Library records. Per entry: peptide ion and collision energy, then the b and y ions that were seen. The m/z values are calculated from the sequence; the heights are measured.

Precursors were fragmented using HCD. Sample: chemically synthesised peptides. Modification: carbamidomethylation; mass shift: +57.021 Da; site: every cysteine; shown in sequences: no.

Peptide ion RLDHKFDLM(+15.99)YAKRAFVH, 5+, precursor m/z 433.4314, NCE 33
156.077 100 y1+
255.145 5 y2+
261.643 4 b4++
270.192 4 b2+
304.828 4 b7+++
325.690 14 b5++
331.187 2 y8+++
379.227 7 y6++
385.219 66 b3+
399.224 8 b6++
402.214 1 y3+
414.746 16 y7++
417.894 1 y10+++
456.738 21 b7++
496.277 19 y8++
505.259 4 y12+++
513.280 10 b8++
522.278 14 b4+
564.300 2 b13+++
569.795 3 y9++
626.337 1 y10++
650.373 1 b5+
683.850 2 y11++
757.447 2 y6+
828.484 3 y7+
991.547 2 y8+

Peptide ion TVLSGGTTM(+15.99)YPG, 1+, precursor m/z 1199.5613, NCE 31
173.092 71 y2+
201.123 65 b2+
314.207 30 b3+
336.155 100 y3+
401.239 21 b4+
458.261 8 b5+
483.191 15 y4+
515.282 25 b6+
584.238 19 y5+
616.330 29 b7+
685.286 6 y6+
717.378 32 b8+
742.308 6 y7+
864.413 42 b9+
886.361 12 y9+
999.445 19 y10+
1027.476 19 b10+

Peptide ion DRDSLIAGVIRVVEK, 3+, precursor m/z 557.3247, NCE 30
147.113 47 y1+
276.155 10 y2+
372.242 5 y6++
450.287 11 y8++
474.194 4 b4+
485.806 13 y9++
542.348 7 y10++
587.278 51 b5+
598.841 6 b11++
630.393 5 y5+
642.406 6 y12++
648.375 15 b12++
697.909 35 b13++
699.919 6 y13++
700.362 29 b6+
743.477 15 y6+
762.431 100 b14++
828.421 14 b8+
842.546 5 y7+
899.567 20 y8+
970.604 17 y9+

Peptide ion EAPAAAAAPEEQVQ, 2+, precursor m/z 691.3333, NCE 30
147.076 100 y1+
201.087 15 b2+
246.145 41 y2+
298.140 7 b3+
369.177 11 b4+
374.203 5 y3+
440.214 19 b5+
503.246 5 y4+
511.251 32 b6+
582.288 53 b7+
653.325 57 b8+
729.341 85 y6+
800.378 26 y7+
879.421 3 b10+
942.453 4 y9+
1008.463 5 b11+
1136.522 11 b12+
1235.590 4 b13+

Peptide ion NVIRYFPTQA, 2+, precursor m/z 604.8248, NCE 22
214.119 25 b2+
218.114 28 y2+
319.161 3 y3+
327.203 4 b3+
397.221 7 b6++
416.214 66 y4+
445.748 11 b7++
483.304 7 b4+
496.272 12 b8++
560.301 19 b9++
563.282 6 y5+
646.367 10 b5+
726.346 2 y6+
793.436 100 b6+
882.447 7 y7+
890.488 2 b7+
991.536 36 b8+
995.531 24 y8+

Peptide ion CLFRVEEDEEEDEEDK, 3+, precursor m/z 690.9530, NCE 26
147.113 7 y1+
262.140 18 y2+
274.122 26 b2+
289.149 5 b4++
391.182 7 y3+
403.205 24 b6++
467.726 10 b7++
520.225 9 y4+
525.240 38 b8++
589.761 18 b9++
635.252 26 y5+
676.360 7 b5+
764.294 51 y6+
805.403 19 b6+
893.337 40 y7+
899.369 100 y14++
934.445 18 b7+
955.911 5 y15++
1049.472 26 b8+
1137.407 9 y9+
1178.515 16 b9+

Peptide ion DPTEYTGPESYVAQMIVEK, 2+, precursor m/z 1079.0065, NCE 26
276.155 22 y2+
314.135 22 b3+
375.224 56 y3+
443.177 89 b4+
488.308 22 y4+
606.241 89 b5+
619.348 22 y5+
707.288 100 b6+
747.407 11 y6+
764.310 44 b7+
818.444 44 y7+
857.921 22 y15++
917.512 22 y8+
922.443 11 y16++
972.967 11 y17++
1080.576 22 y9+
1167.608 22 y10+
1339.569 11 b12+
1393.703 78 y12+
1450.725 100 y13+
1551.772 56 y14+
1714.836 11 y15+

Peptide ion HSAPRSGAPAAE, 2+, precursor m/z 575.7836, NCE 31
148.060 24 y1+
219.098 32 y2+
225.098 82 b2+
296.135 18 b3+
382.694 9 b8++
387.187 38 y4+
431.220 15 b9++
466.738 76 b10++
502.257 100 b11++
764.380 47 b8+
855.432 47 y9+
926.469 79 y10+
932.470 26 b10+
1003.507 18 b11+
1013.501 100 y11+

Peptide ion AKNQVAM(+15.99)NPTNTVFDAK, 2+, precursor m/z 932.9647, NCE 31
147.113 17 y1+
200.139 33 b2+
218.150 76 y2+
314.182 26 b3+
333.177 50 y3+
442.241 17 b4+
480.245 79 y4+
541.309 41 b5+
579.314 21 y5+
612.346 17 b6+
643.812 14 b12++
680.361 21 y6+
693.346 7 b13++
759.382 17 b7+
794.404 16 y7+
824.393 5 b15++
833.399 9 y15++
873.425 31 b8+
895.452 10 y8+
897.446 7 y16++
992.505 100 y9+
1106.548 43 y10+
1185.568 9 b11+
1253.583 22 y11+
1286.616 7 b12+
1324.620 72 y12+
1385.684 10 b13+
1423.689 17 y13+

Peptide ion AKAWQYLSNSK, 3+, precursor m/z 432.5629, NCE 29
147.113 9 y1+
200.139 12 b2+
229.132 5 b4++
234.145 24 y2+
271.176 4 b3+
274.656 2 y5++
293.161 6 b5++
348.188 15 y3+
435.220 100 y4+
457.256 7 b4+
548.304 57 y5+
585.314 14 b5+
711.367 36 y6+
748.378 11 b6+

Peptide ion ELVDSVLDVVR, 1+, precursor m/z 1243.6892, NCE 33
175.119 24 y1+
243.134 3 b2+
274.187 7 y2+
373.256 61 y3+
457.229 3 b4+
488.283 6 y4+
544.261 6 b5+
601.367 3 y5+
643.330 5 b6+
756.414 3 b7+
787.467 100 y7+
871.441 7 b8+
902.494 4 y8+
970.509 3 b9+
1001.563 2 y9+
1114.647 10 y10+

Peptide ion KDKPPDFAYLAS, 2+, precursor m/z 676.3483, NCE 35
106.050 42 y1+
177.087 100 y2+
244.129 54 b2+
290.171 12 y3+
341.182 22 b6++
372.224 58 b3+
414.716 10 b7++
450.235 75 b8++
453.234 3 y4+
469.277 20 b4+
531.766 97 b9++
588.308 41 b10++
623.827 20 b11++
681.357 32 b6+
828.425 22 b7+
899.462 78 b8+
980.472 20 y9+
1062.526 93 b9+
1175.609 24 b10+
1223.594 7 y11+